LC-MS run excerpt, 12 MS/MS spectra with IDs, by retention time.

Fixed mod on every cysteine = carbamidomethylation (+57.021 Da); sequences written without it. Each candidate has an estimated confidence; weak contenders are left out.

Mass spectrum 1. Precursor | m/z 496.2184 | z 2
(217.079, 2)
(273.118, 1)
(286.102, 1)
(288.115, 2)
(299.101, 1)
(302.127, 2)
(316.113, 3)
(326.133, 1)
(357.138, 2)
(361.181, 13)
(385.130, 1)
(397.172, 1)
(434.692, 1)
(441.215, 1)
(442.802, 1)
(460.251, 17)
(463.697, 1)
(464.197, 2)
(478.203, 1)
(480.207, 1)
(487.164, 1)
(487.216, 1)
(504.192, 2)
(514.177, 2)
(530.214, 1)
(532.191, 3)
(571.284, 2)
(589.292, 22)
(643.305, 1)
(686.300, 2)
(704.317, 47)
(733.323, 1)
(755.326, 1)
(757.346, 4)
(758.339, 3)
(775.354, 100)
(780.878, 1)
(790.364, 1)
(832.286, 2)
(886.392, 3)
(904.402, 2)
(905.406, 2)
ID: SEADEVADR
ID confidence: 99%
Could also be: none found
Bonds covered: 6 of 8; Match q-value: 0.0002; From protein: Head-to-tail connector protein (17, Q9B0A4); Location: 26-34
Assigned peaks: 217.08 [b2], 273.12 [y2-NH3], 288.12 [b3], 316.11 [int(EAD)], 361.18 [y3], 385.13 [b4-H2O], 460.25 [y4], 487.22 [parent-H2O++], 504.19 [a5], 514.18 [b5-H2O], 532.19 [b5], 571.28 [y5-H2O], 589.29 [y5], 686.30 [y6-H2O], 704.32 [y6], 757.35 [y7-H2O], 758.34 [y7-NH3], 775.35 [y7], 886.39 [y8-H2O], 904.40 [y8], 905.41 [y8 isotope]

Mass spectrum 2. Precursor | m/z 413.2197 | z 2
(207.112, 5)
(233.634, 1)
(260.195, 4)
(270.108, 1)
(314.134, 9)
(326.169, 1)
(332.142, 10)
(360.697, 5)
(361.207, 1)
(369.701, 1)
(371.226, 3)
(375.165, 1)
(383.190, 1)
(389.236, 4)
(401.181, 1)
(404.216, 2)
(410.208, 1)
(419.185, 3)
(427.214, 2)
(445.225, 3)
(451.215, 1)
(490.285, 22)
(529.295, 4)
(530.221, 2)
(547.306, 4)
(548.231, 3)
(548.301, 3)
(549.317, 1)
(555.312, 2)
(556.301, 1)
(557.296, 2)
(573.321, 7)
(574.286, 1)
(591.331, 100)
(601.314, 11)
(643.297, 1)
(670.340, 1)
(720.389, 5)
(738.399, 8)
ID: SFTTELK
ID confidence: 99%
Could also be: none found
Bonds covered: 5 of 6; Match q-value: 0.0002; From protein: Head-to-tail stopper (16, Q9B0A5); Location: 83-89
Assigned peaks: 207.11 [a2], 260.20 [y2], 314.13 [int(TTE-H2O)], 332.14 [int(TTE)], 360.70 [y6-H2O++], 369.70 [y6++], 371.23 [y3-H2O], 389.24 [y3], 404.22 [parent-H2O++], 419.19 [b4-H2O], 445.23 [int(TTEL)], 490.29 [y4], 548.23 [b5-H2O], 573.32 [y5-H2O], 591.33 [y5], 720.39 [y6-H2O], 738.40 [y6]

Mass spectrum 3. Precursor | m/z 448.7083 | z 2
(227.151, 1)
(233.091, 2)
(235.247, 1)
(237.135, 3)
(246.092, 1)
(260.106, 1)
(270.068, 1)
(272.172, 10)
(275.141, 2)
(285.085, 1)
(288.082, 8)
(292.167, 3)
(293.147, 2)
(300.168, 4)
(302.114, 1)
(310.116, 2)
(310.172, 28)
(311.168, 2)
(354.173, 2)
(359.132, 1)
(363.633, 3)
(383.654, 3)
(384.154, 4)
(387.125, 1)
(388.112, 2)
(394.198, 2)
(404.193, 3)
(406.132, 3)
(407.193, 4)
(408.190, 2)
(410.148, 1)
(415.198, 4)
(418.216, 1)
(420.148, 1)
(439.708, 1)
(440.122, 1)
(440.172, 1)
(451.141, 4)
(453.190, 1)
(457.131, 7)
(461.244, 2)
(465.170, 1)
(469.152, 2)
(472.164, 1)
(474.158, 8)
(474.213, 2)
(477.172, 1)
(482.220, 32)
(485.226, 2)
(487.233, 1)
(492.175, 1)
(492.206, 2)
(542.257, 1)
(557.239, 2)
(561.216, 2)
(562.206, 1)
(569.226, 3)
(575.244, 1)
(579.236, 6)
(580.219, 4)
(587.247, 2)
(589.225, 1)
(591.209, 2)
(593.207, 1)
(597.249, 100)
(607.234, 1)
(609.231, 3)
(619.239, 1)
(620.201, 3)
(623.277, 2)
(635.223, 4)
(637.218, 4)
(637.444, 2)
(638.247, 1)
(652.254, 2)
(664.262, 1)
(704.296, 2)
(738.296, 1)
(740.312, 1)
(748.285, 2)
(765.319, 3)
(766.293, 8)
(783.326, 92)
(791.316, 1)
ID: LWDGDYK
ID confidence: 98%
Could also be: none found
Bonds covered: 4 of 6; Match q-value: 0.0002; From protein: Minor tail protein (25, Q9B096); Location: 40-46
Assigned peaks: 272.17 [a2], 288.08 [int(DGD)], 293.15 [y2-NH3], 300.17 [b2], 302.11 [int(WD)], 310.17 [y2], 359.13 [int(WDG)], 383.65 [y6-NH3++], 407.19 [y3-H2O], 415.20 [b3], 439.71 [parent-H2O++], 451.14 [int(DGDY)], 474.16 [int(WDGD)], 482.22 [y4], 569.23 [b5-H2O], 579.24 [y5-H2O], 580.22 [y5-NH3], 587.25 [b5], 597.25 [y5], 765.32 [y6-H2O], 766.29 [y6-NH3], 783.33 [y6]

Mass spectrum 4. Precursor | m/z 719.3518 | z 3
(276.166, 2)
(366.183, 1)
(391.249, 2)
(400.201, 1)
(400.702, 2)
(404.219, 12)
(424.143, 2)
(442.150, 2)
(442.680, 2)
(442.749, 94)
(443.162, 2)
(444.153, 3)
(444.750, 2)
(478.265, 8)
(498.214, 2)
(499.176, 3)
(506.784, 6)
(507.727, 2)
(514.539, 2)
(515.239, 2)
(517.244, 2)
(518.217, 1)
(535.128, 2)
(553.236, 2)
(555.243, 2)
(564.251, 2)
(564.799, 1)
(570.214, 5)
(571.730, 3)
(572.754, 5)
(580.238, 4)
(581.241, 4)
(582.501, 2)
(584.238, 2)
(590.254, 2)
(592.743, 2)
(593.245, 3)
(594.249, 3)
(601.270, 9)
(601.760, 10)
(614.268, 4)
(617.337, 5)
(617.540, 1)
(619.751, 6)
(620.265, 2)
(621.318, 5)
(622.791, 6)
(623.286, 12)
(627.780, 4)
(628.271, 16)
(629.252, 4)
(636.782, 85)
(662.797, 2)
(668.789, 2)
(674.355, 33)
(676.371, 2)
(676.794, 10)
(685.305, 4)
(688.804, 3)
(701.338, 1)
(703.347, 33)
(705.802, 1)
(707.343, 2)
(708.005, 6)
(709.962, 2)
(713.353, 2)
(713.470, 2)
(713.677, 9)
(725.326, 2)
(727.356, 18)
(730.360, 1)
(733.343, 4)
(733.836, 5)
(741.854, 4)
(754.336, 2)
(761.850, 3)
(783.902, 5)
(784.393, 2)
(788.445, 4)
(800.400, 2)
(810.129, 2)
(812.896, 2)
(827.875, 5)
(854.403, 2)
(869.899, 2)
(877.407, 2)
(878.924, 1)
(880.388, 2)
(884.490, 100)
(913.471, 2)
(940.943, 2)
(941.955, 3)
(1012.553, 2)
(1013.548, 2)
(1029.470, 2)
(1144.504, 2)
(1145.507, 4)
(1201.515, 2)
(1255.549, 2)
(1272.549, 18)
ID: GRDFNLPDNDGAPIGNVGATR
ID confidence: 99%
Could also be: none found
Bonds covered: 13 of 20; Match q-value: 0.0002; From protein: Minor tail protein (29, Q9B092); Location: 351-371
Assigned peaks: 276.17 [y2], 400.70 [b7++], 404.22 [y4], 442.75 [y9++], 478.27 [y10++], 499.18 [int(PDNDG)], 506.78 [y11++], 515.24 [b9++], 564.25 [b10-NH3++], 570.21 [int(PDNDGA)], 572.75 [b10++], 592.74 [b11-NH3++], 593.25 [b11-NH3++ isotope], 601.27 [b11++], 617.34 [y6], 621.32 [y13++], 627.78 [b12-H2O++], 628.27 [b12-NH3++], 636.78 [b12++], 674.36 [y7], 676.79 [b13-NH3++], 685.31 [b13++], 703.35 [b6], 713.35 [parent-H2O+++], 713.68 [parent-NH3+++], 727.36 [y15++], 733.34 [b14-NH3++], 741.85 [b14++], 761.85 [b15-NH3++], 783.90 [y16++], 800.40 [b7], 884.49 [y9], 940.94 [b19++], 1012.55 [y11], 1029.47 [b9], 1144.50 [b10], 1201.52 [b11], 1255.55 [b12-NH3], 1272.55 [b12]

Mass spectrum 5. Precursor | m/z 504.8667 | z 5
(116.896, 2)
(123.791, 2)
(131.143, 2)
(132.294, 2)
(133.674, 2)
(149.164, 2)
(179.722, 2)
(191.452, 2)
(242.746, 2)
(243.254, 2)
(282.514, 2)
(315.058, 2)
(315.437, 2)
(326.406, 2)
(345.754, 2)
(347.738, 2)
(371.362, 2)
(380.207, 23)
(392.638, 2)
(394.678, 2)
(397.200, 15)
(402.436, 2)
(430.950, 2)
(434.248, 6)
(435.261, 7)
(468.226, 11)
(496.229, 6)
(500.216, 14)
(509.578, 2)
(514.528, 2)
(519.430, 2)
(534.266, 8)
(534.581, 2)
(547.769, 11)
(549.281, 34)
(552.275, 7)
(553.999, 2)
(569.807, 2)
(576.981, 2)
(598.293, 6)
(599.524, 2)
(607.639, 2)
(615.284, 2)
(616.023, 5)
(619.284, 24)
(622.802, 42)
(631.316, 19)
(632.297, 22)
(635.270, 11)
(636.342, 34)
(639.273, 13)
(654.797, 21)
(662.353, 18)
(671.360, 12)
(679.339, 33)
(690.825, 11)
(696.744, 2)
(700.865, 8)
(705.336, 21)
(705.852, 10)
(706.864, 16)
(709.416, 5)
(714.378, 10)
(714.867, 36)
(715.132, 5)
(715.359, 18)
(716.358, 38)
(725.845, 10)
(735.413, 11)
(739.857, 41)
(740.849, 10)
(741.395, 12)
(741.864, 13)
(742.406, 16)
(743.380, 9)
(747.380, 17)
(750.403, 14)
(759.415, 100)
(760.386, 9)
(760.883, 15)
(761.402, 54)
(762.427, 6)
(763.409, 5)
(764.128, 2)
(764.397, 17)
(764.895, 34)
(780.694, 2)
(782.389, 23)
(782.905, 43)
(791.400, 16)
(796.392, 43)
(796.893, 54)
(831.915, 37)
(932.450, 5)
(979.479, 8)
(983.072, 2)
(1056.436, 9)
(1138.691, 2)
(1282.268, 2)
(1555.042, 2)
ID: AYYDAERRPDAIGLAVPLDMRK
ID confidence: 90%
Could also be: none found
Bonds covered: 9 of 21; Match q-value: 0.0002; From protein: Portal protein (11, Q9B0B0); Location: 32-53
Assigned peaks: 380.21 [y6++], 434.25 [y3], 549.28 [y4], 619.28 [b10++], 654.80 [b11++], 662.35 [y5], 739.86 [b13++], 741.40 [y6-H2O], 742.41 [y6-NH3], 759.42 [y6], 796.39 [b14++], 796.89 [b14++ isotope], 831.92 [b15++]

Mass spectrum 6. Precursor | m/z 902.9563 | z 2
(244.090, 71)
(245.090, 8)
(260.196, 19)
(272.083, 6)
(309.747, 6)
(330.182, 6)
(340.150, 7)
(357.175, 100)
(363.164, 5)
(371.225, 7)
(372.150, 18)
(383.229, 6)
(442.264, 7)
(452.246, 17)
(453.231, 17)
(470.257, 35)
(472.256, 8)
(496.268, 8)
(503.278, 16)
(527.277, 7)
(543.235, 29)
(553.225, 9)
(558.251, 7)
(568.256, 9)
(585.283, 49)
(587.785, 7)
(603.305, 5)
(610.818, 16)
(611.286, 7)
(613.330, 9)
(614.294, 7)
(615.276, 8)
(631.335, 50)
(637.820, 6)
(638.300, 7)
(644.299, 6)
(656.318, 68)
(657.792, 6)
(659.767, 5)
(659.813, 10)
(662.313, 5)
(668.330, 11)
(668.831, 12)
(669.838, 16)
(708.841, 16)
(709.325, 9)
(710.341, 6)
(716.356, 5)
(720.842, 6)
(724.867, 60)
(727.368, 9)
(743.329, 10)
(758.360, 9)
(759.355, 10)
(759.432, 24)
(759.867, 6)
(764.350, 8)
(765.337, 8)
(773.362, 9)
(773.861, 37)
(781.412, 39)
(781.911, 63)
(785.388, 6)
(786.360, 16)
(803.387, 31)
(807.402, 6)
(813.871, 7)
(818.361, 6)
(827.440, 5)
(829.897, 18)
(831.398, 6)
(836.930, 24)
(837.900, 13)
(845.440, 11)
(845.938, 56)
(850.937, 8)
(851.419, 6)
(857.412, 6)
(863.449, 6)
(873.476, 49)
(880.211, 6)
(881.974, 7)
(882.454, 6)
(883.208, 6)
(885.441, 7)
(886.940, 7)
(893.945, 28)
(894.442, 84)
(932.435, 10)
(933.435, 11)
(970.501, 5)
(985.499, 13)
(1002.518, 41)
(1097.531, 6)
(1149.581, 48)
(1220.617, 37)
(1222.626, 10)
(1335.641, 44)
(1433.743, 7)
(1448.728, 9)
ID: DQLLDAFENKQNELK
ID confidence: 99%
Could also be: none found
Bonds covered: 14 of 14; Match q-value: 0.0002; From protein: Portal protein (11, Q9B0B0); Location: 14-28
Assigned peaks: 244.09 [b2], 260.20 [y2], 340.15 [b3-NH3], 357.18 [b3], 371.23 [y3-H2O], 372.15 [int(QNE)], 442.26 [a4], 452.25 [b4-H2O], 453.23 [b4-NH3], 470.26 [b4], 503.28 [y4], 568.26 [b5-NH3], 585.28 [b5], 587.79 [b10++], 610.82 [y10++], 613.33 [y5-H2O], 631.34 [y5], 638.30 [b6-H2O], 656.32 [b6], 659.81 [y11-NH3++], 668.33 [y11++], 668.83 [y11++ isotope], 708.84 [b12++], 716.36 [y12-NH3++], 724.87 [y12++], 759.43 [y6], 764.35 [b13-H2O++], 773.36 [b13++], 781.41 [y13++], 781.91 [y13++ isotope], 785.39 [b7-H2O], 786.36 [b7-NH3], 803.39 [b7], 829.90 [b14++], 836.93 [y14-NH3++], 845.44 [y14++], 873.48 [y7], 893.95 [parent-H2O++], 894.44 [parent-NH3++], 932.44 [b8], 933.44 [b8 isotope], 985.50 [y8-NH3], 1002.52 [y8], 1149.58 [y9], 1220.62 [y10], 1335.64 [y11], 1448.73 [y12]

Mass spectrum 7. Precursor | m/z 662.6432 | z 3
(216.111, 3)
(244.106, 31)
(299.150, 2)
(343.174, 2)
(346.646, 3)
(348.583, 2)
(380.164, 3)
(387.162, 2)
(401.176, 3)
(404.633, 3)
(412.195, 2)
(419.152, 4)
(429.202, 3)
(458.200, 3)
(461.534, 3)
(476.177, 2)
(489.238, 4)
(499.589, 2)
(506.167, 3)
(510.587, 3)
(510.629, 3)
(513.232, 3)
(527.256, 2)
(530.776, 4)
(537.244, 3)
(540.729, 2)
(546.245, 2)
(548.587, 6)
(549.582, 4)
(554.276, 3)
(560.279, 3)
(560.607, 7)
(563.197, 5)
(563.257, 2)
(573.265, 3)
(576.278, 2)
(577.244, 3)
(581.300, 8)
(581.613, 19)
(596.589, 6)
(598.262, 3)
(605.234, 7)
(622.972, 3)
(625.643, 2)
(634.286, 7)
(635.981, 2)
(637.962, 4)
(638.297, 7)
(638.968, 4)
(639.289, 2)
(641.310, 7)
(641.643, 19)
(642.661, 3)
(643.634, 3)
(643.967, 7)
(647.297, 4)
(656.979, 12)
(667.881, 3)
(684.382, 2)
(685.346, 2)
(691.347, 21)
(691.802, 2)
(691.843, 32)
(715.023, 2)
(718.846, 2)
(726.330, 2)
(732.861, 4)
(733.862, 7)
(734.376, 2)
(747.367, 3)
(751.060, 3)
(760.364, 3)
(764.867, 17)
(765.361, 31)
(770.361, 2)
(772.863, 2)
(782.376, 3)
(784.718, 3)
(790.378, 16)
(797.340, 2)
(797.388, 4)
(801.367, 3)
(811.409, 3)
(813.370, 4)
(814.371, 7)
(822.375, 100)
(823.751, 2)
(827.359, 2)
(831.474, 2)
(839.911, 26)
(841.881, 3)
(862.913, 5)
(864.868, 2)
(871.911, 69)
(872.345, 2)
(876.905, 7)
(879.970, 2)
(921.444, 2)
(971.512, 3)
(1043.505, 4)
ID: GWVDM(ox)GYTIVEREQMR
ID confidence: 90%
Could also be: none found
Bonds covered: 8 of 15; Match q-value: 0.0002; From protein: Portal protein (11, Q9B0B0); Location: 430-445
Assigned peaks: 216.11 [a2], 244.11 [b2], 343.17 [b3], 401.18 [int(WVD)], 458.20 [b4], 530.78 [y8++], 548.59 [y13+++], 563.26 [y4], 577.24 [a5], 581.30 [y9++], 598.26 [b6-CH4SO], 605.23 [b5], 641.31 [parent-CH4SO+++], 643.63 [y15+++], 643.97 [y15+++ isotope], 656.98 [parent-NH3+++], 691.35 [y11++], 691.84 [y11++ isotope], 732.86 [y12-CH4SO++], 764.87 [y12++], 790.38 [y13-CH4SO++], 813.37 [y13-H2O++], 822.38 [y13++], 839.91 [y14-CH4SO++], 862.91 [y14-H2O++], 871.91 [y14++], 1043.51 [y8-NH3]

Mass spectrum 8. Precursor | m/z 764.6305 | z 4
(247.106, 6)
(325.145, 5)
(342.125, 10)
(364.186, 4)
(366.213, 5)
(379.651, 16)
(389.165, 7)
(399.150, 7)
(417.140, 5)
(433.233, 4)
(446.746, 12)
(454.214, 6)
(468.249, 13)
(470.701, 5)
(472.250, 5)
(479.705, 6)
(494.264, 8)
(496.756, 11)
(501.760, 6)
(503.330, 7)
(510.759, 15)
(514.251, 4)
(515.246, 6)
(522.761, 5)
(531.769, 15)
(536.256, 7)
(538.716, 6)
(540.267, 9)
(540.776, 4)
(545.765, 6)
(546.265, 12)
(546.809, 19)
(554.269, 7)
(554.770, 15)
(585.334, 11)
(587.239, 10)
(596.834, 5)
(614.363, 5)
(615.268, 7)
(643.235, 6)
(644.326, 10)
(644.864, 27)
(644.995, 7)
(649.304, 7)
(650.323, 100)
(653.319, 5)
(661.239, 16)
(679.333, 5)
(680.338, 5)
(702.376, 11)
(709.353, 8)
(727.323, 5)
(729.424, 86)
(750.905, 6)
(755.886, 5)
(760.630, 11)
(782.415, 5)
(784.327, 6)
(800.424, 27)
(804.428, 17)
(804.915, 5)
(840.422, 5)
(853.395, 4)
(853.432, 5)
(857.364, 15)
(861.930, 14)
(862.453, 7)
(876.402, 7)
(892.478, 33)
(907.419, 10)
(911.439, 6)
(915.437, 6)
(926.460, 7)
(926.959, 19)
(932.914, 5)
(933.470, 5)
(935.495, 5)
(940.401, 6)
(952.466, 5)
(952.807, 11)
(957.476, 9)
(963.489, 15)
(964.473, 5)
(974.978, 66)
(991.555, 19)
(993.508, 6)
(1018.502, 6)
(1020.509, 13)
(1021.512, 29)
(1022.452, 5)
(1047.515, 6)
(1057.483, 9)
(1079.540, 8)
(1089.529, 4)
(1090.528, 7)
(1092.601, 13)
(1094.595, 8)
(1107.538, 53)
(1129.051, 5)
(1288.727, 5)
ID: SLLDRGGTYGSPEDGFDPVTVYPEVTRK
ID confidence: 99%
Could also be: none found
Bonds covered: 17 of 27; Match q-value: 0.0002; From protein: Head-to-tail stopper (16, Q9B0A5); Location: 2-29
Assigned peaks: 364.19 [int(TVY)], 399.15 [int(PEDG)], 446.75 [y7++], 501.76 [b10-H2O++], 503.33 [y4], 510.76 [b10++], 545.77 [b11-NH3++], 546.81 [y9++], 554.27 [b11++], 585.33 [b5], 614.36 [y5-H2O], 644.86 [y11++], 650.32 [y17+++], 679.33 [y18+++], 702.38 [y12++], 729.42 [y6], 782.42 [b8-H2O], 800.42 [b8], 804.43 [y14++], 853.43 [y15-NH3++], 861.93 [y15++], 892.48 [y7], 926.46 [y16++], 932.91 [b18++], 935.50 [a9], 952.47 [y26+++], 952.81 [y26+++ isotope], 963.49 [b9], 974.98 [y17++], 991.56 [y8], 1018.50 [y18++], 1020.51 [b10], 1079.54 [a11], 1089.53 [b11-H2O], 1090.53 [b11-NH3], 1092.60 [y9], 1107.54 [b11], 1288.73 [y11]

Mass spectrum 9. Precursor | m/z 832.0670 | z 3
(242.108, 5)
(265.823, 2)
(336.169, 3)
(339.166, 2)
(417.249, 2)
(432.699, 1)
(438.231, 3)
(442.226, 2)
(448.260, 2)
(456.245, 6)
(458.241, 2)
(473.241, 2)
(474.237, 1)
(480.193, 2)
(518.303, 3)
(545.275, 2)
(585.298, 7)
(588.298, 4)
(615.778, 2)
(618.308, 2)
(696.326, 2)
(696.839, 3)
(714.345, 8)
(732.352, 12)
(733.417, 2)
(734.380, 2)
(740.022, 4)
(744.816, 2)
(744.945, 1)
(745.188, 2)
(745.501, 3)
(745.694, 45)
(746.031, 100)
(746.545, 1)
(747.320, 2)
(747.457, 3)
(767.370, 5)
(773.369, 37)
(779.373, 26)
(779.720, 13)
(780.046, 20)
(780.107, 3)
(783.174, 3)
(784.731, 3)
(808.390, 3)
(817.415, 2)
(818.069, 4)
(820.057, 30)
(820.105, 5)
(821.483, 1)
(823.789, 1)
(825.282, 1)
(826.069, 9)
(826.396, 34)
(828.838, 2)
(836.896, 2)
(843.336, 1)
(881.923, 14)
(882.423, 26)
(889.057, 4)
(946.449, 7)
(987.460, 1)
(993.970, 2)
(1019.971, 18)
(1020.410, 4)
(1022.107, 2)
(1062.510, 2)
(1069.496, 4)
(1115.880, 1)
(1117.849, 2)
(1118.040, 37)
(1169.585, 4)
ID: ASTPVFEPGTDSHYSNAATLLMGK
ID confidence: 90%
Could also be: none found
Bonds covered: 11 of 23; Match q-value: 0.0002; From protein: Minor tail protein (30, Q9B091); Location: 220-243
Assigned peaks: 242.11 [b3-H2O], 339.17 [b4-H2O], 438.23 [b5-H2O], 448.26 [y4], 456.25 [b5], 585.30 [b6-H2O], 696.84 [y13++], 714.35 [b7-H2O], 732.35 [b7], 733.42 [y7], 745.69 [y21+++], 746.03 [y21+++ isotope], 779.37 [y22+++], 808.39 [y23+++], 826.07 [parent-H2O+++], 826.40 [parent-NH3+++], 881.92 [y17++], 882.42 [y17++ isotope], 946.45 [y18++], 987.46 [b10], 1019.97 [y19++], 1069.50 [y20++], 1118.04 [y21++]

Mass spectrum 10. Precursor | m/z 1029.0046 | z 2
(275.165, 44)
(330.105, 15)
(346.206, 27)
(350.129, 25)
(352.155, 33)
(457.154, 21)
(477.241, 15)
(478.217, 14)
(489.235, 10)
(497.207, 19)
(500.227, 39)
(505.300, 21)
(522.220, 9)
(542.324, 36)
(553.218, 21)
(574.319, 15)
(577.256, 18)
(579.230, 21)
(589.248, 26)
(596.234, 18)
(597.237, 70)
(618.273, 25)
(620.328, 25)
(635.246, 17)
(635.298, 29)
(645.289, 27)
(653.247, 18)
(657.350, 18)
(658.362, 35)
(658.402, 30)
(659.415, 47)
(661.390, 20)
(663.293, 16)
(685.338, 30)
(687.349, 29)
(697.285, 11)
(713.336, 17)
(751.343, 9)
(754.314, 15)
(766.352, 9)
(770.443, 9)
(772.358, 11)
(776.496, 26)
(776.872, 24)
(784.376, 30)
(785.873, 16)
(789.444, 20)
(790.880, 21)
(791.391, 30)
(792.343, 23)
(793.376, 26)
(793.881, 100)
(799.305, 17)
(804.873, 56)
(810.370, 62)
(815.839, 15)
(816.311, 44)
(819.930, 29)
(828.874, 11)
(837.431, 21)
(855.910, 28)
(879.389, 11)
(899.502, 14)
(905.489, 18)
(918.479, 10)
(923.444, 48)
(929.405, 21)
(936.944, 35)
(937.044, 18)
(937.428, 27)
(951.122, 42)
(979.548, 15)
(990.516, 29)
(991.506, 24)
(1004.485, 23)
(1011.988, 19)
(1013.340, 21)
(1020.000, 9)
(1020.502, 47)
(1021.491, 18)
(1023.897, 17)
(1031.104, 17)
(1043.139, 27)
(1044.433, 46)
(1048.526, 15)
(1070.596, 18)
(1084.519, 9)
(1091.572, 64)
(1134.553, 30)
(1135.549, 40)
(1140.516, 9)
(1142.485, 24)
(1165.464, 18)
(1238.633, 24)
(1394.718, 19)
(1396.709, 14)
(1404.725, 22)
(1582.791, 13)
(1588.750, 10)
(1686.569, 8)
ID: ALYEGEFLSEEMNQLRK
ID confidence: 99%
Could also be: none found
Bonds covered: 8 of 16; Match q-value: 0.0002; From protein: Minor tail protein (30, Q9B091); Location: 351-367
Assigned peaks: 477.24 [b4], 645.29 [b6-H2O], 658.40 [y5], 663.29 [b6], 789.44 [y6], 790.88 [y13++], 792.34 [b7-H2O], 810.37 [b7], 918.48 [y7], 923.44 [b8], 936.94 [y15++], 1020.00 [parent-H2O++], 1020.50 [parent-NH3++], 1134.55 [y9], 1135.55 [y9 isotope], 1394.72 [y11]

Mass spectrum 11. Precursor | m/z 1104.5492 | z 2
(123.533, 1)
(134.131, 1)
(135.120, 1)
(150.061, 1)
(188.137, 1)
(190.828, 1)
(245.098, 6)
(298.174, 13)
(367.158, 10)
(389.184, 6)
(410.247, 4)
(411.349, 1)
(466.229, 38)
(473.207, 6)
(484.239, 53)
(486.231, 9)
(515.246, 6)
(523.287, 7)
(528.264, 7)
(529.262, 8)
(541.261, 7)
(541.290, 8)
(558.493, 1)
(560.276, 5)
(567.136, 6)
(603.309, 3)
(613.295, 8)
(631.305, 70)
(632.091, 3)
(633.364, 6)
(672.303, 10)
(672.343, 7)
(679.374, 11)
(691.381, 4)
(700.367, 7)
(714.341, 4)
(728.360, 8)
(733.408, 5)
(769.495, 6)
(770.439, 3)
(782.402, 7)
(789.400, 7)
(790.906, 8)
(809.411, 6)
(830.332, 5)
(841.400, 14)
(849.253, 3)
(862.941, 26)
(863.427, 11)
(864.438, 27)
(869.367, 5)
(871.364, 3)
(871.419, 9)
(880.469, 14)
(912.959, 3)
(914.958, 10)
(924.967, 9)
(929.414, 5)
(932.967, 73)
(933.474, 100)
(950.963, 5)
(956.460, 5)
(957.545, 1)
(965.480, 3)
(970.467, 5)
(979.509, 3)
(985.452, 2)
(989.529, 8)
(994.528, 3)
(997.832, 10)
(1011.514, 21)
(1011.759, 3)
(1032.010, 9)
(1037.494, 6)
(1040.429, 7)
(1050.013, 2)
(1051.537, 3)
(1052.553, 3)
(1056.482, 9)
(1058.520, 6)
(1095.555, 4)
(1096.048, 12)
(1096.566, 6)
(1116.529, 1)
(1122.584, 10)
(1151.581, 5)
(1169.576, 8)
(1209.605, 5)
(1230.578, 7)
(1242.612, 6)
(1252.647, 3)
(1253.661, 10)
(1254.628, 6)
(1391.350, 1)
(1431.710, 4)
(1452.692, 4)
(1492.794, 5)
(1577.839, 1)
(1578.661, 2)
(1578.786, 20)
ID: ADPTVFPEVTGDTGEAVIVYK
ID confidence: 90%
Could also be: none found
Bonds covered: 6 of 20; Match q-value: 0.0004; From protein: Uncharacterized protein (31, Q9B090); Location: 45-65
Assigned peaks: 298.17 [int(PTV)], 367.16 [b4-H2O], 466.23 [b5-H2O], 484.24 [b5], 603.31 [a6], 613.30 [b6-H2O], 631.31 [b6], 700.37 [a7], 728.36 [b7], 789.40 [y15++], 862.94 [y16++], 956.46 [b9], 1011.51 [y19++], 1095.56 [parent-H2O++], 1096.05 [parent-NH3++], 1151.58 [y11], 1252.65 [y12]

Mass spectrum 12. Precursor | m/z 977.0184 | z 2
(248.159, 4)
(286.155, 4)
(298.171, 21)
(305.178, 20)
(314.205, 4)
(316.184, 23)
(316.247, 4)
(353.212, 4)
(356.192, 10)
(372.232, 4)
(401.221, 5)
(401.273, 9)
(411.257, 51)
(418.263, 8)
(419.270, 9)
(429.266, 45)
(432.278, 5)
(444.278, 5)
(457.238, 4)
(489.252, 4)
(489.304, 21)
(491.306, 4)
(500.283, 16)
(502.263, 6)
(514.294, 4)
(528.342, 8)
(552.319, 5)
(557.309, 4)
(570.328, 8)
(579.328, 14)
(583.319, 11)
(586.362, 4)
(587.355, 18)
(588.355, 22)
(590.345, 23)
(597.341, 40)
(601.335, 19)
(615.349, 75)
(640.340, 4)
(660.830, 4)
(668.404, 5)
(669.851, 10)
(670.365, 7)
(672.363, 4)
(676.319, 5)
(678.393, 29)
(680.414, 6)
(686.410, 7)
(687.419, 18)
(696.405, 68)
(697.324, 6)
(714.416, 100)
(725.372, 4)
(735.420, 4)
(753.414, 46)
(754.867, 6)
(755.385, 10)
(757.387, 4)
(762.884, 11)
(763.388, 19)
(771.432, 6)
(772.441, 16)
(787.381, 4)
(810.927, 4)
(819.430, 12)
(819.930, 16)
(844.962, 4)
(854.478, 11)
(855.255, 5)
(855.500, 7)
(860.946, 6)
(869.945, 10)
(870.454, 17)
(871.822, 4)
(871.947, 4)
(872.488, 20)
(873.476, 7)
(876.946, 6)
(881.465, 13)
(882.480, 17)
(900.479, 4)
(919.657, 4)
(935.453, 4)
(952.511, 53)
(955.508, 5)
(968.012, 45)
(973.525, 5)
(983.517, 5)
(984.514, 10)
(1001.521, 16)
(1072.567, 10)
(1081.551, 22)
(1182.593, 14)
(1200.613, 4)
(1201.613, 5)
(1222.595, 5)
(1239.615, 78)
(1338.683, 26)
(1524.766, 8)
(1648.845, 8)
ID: TLTIWVGTEAQYTAIGTK
ID confidence: 99%
Could also be: none found
Bonds covered: 15 of 17; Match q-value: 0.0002; From protein: Minor tail protein gp31 C-terminal domain-containing protein (4, Q9B0B7); Location: 329-346
Assigned peaks: 248.16 [y2], 286.16 [int(WV)], 298.17 [b3-H2O], 305.18 [y3], 316.18 [b3], 401.27 [a4], 411.26 [b4-H2O], 418.26 [y4], 429.27 [b4], 489.30 [y5], 500.28 [int(TIWV)], 587.36 [a5], 590.35 [y6], 597.34 [b5-H2O], 615.35 [b5], 660.83 [y13-H2O++], 669.85 [y13++], 696.41 [b6-H2O], 714.42 [b6], 753.41 [y7], 762.88 [y14++], 763.39 [y14++ isotope], 771.43 [b7], 810.93 [y15-NH3++], 819.43 [y15++], 819.93 [y15++ isotope], 854.48 [b8-H2O], 860.95 [y16-H2O++], 869.95 [y16++], 870.45 [y16++ isotope], 872.49 [b8], 881.47 [y8], 952.51 [y9], 968.01 [parent-H2O++], 973.53 [a9], 983.52 [b9-H2O], 1001.52 [b9], 1072.57 [b10], 1081.55 [y10], 1182.59 [y11], 1200.61 [b11], 1201.61 [b11 isotope], 1222.60 [y12-NH3], 1239.62 [y12], 1338.68 [y13], 1524.77 [y14], 1648.85 [b15]

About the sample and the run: Biological source: Mycobacterium phage Bxb1. Experimental condition: material: purified phage particles; extract: SDS lysate, S-trap tryptic digest. Digestion of the proteins employed trypsin. Instrument: timsTOF Pro 2.